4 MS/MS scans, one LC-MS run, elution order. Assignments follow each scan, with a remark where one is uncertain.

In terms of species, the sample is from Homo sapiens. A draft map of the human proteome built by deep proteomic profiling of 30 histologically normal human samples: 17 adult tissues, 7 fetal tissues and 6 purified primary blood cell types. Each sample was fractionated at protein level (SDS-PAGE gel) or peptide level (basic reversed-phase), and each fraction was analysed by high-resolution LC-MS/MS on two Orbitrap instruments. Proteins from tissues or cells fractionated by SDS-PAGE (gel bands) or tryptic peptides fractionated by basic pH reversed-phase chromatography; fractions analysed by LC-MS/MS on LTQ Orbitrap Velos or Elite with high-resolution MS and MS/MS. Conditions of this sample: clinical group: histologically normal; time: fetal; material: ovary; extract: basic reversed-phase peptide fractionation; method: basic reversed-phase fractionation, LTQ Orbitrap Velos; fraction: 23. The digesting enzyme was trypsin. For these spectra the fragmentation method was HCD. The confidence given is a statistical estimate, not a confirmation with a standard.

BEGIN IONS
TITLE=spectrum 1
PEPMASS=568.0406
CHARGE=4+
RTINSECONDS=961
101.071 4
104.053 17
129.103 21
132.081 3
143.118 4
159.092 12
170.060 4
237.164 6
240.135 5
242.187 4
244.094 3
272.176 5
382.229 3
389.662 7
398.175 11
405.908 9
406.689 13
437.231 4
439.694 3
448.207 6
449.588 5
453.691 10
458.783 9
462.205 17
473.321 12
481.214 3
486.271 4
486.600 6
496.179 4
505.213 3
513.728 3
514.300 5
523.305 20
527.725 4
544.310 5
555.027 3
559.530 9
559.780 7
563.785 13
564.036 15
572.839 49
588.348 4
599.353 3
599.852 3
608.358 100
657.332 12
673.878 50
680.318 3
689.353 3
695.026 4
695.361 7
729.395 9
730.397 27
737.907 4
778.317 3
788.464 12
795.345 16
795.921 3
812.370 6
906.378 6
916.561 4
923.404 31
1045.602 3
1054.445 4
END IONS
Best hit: WLHNEDQMAVEKLSDGIRK [almost certain, 99%]
Stretches of unproven order: N4-E5, L13-S14, G16-K19
Interpreted peaks: [(473.321, "y4"), (237.164, "y4++"), (588.348, "y5"), (788.464, "y7"), (916.561, "y8"), (458.783, "y8++"), (1045.602, "y9"), (523.305, "y9++"), (572.839, "y10++"), (382.229, "y10+++"), (608.358, "y11++"), (405.908, "y11+++"), (673.878, "y12++"), (449.588, "y12+++"), (737.907, "y13++"), (657.332, "y17+++"), (695.026, "y18+++"), (437.231, "b3"), (680.318, "b5"), (795.345, "b6"), (398.175, "b6++"), (923.404, "b7"), (462.205, "b7++"), (1054.445, "b8"), (527.725, "b8++"), (129.103, "y1-H2O"), (514.300, "y9-H2O++"), (599.353, "y11-H2O++"), (729.395, "y13-NH3++"), (778.317, "b6-NH3"), (389.662, "b6-NH3++"), (906.378, "b7-NH3"), (453.691, "b7-NH3++"), (272.176, "a2"), (563.785, "precursor-NH3++++"), (242.187, "KL internal"), (244.094, "NE internal"), (496.179, "HNED internal"), (101.071, "Imm-Q"), (104.053, "Imm-M"), (159.092, "Imm-W"), (564.036, "precursor-NH3++++ isotope"), (599.852, "y11-H2O++ isotope"), (695.361, "y18+++ isotope")]

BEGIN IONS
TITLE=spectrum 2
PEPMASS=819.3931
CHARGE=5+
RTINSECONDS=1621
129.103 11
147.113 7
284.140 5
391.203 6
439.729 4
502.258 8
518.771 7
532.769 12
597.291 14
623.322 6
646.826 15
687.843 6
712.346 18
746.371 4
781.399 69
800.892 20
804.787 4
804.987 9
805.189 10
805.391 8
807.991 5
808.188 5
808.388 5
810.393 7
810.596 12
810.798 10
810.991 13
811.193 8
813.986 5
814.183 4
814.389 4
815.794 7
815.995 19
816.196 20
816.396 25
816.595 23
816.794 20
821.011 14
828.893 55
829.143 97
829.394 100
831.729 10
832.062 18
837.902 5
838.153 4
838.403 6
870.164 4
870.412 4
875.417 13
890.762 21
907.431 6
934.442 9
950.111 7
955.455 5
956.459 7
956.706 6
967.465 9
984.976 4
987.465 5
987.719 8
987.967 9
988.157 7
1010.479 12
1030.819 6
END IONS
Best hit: GTISREHPWEVMPDLYFYRDPEEIEKEEQAAAEK [highly likely, 90%]
Stretches of unproven order: T2-H7, P13-Y16, F17-D20, P21-E22, I24-E25, E28-E33
Interpreted peaks: [(147.113, "y1"), (746.371, "y7"), (875.417, "y8"), (502.258, "y9++"), (623.322, "y11++"), (687.843, "y12++"), (800.892, "y14++"), (890.762, "y22+++"), (934.442, "y23+++"), (967.465, "y24+++"), (1010.479, "y25+++"), (807.991, "y33^5"), (781.399, "b7"), (391.203, "b7++"), (439.729, "b8++"), (532.769, "b9++"), (597.291, "b10++"), (646.826, "b11++"), (712.346, "b12++"), (956.459, "b16++"), (831.729, "b20+++"), (950.111, "b23+++"), (1030.819, "b25+++"), (129.103, "y1-H2O"), (815.794, "precursor-H2O^5"), (815.995, "precursor-NH3^5"), (808.188, "y33^5 isotope"), (808.388, "y33^5 2nd isotope"), (816.196, "precursor-NH3^5 isotope"), (816.396, "precursor-NH3^5 2nd isotope"), (816.595, "precursor-NH3^5 3rd isotope"), (832.062, "b20+++ isotope")]

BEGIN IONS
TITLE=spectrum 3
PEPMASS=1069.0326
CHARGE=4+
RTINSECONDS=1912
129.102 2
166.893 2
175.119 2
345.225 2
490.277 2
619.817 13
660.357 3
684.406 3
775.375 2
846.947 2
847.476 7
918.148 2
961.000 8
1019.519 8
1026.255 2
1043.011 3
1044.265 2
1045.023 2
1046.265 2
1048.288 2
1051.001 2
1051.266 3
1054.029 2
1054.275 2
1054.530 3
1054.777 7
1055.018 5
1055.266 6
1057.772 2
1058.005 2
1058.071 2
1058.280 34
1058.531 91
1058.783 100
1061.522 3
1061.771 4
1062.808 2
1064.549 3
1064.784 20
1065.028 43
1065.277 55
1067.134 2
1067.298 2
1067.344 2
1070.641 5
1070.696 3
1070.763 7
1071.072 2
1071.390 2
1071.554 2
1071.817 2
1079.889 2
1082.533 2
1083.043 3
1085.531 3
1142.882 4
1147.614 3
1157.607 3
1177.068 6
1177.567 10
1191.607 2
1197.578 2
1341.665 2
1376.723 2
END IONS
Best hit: [Carbamyl]-KPRPTRAEGSDVANAVLDGADC[Carbamidomethyl]IMLSGETAKGDYPLEAVR [highly likely, 90%]
Stretches of unproven order: P2-E8, G9-D11, V12-V16, L17-D18, G19-D21, I23-E28, T29-A30, G32-D33, P35-E37, A38-V39
Interpreted peaks: [(175.119, "y1"), (345.225, "y3"), (684.406, "y6"), (847.476, "y7"), (1019.519, "y9"), (1147.614, "y10"), (660.357, "y12++"), (1177.068, "y22++"), (1026.255, "y39++++"), (490.277, "b8++"), (619.817, "b11++"), (846.947, "b16++"), (961.000, "b18++"), (1082.533, "b21++"), (775.375, "b22+++"), (1085.531, "b31+++"), (1142.882, "b33+++"), (1064.784, "precursor-NH3++++"), (1065.028, "precursor-NH3++++ isotope"), (1065.277, "precursor-NH3++++ 2nd isotope"), (1083.043, "b21++ isotope"), (1177.567, "y22++ isotope")]

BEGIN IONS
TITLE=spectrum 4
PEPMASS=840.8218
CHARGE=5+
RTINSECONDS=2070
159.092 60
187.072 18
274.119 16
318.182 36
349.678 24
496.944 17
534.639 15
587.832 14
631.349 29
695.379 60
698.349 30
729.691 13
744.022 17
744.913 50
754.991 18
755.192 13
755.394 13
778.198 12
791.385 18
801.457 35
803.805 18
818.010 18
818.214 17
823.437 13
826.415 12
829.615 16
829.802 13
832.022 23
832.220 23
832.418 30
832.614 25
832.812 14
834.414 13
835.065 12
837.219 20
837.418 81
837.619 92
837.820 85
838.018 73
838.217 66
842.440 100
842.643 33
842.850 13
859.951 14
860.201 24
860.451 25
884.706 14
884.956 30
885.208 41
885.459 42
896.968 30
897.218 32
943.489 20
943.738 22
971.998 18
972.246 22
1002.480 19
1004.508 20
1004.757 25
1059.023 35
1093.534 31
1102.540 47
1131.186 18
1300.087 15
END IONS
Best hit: DAEDWFFSKTEELNREVATNSELVQSGKSEISELRR [about even, 60%]
Interpreted peaks: [(587.832, "y10++"), (631.349, "y11++"), (695.379, "y12++"), (744.913, "y13++"), (496.944, "y13+++"), (801.457, "y14++"), (534.639, "y14+++"), (187.072, "b2"), (1300.087, "b22++"), (837.219, "precursor-H2O^5"), (837.418, "precursor-NH3^5"), (159.092, "Imm-W"), (837.619, "precursor-NH3^5 isotope"), (837.820, "precursor-NH3^5 2nd isotope"), (838.018, "precursor-NH3^5 3rd isotope")]